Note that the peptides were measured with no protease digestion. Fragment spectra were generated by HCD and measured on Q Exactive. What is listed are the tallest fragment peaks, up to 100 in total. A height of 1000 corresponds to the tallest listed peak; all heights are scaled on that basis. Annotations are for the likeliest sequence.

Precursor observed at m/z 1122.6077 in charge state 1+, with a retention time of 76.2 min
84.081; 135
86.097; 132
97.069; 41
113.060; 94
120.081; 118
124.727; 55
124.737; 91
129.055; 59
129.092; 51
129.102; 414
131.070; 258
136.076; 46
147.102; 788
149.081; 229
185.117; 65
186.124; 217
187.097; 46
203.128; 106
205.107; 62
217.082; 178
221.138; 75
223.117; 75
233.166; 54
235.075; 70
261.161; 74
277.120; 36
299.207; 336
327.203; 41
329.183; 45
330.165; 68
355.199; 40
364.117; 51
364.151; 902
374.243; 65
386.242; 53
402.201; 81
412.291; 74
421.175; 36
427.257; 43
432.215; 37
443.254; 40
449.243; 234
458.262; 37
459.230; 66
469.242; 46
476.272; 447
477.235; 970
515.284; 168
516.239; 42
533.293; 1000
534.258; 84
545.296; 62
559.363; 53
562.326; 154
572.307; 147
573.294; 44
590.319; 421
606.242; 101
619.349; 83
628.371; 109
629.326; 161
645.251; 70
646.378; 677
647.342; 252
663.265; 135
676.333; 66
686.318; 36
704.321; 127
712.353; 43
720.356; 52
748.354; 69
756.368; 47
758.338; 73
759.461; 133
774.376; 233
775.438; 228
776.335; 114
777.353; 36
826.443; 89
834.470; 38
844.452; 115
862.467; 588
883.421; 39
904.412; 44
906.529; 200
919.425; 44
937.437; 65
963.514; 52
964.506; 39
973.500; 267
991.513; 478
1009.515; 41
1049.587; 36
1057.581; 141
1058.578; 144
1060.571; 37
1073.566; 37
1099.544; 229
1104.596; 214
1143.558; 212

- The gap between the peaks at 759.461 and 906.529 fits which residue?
  The gap comes to 147.068. The residue that fits is phenylalanine (F), residue mass 147.068.

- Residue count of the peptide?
  Residue count: 10.

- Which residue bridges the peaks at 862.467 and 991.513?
  The distance between the peaks is 129.046, which fits the residue mass of glutamate (E), 129.043.

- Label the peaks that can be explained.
  476.27 [y(4)]; 533.29 [y(5) +G]; 646.38 [y(6) +L]; 759.46 [y(7) +I]; 906.53 [y(8) +F]; 217.08 [b(2) +SE]; 364.15 [b(3) +F]; 477.24 [b(4) +I]; 590.32 [b(5) +L]; 647.34 [b(6) +G]; 775.44 [b(7) +K]; 862.47 [b(8) +S]; 991.51 [b(9) +E]; 330.17 [y(3)-H2O]; 458.26 [y(4)-H2O]; 515.28 [y(5)-H2O]; 628.37 [y(6)-H2O]; 572.31 [b(5)-H2O]; 629.33 [b(6)-H2O]; 844.45 [b(8)-H2O]; 973.50 [b(9)-H2O]; 449.24 [a(4)]; 562.33 [a(5)]; 619.35 [a(6)]; 834.47 [a(8)]; 963.51 [a(9)]; 1104.60 [prec-H2O]; 186.12 [internal-GK]; 233.17 [internal-FI-CO]; 261.16 [internal-FI]; 277.12 [internal-EF]; 299.21 [internal-LGK]; 374.24 [internal-FIL]; 386.24 [internal-LGKS]; 402.20 [internal-GKSE]; 412.29 [internal-ILGK]; 84.08 [Imm-K-NH3]; 86.10 [Imm-L/I]; 120.08 [Imm-F]

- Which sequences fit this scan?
  1. SEFILGKSEL (0.99)

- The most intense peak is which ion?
  The signal at m/z 533.293 is annotated y(5): the last 5 residues (GKSEL), charge 1+.

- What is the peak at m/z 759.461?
  m/z 759.461 is labelled y(7), which refers to the last 7 residues (ILGKSEL), charge 1+.

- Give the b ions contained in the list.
  b2, b3, b4, b5, b6, b7, b8 and b9.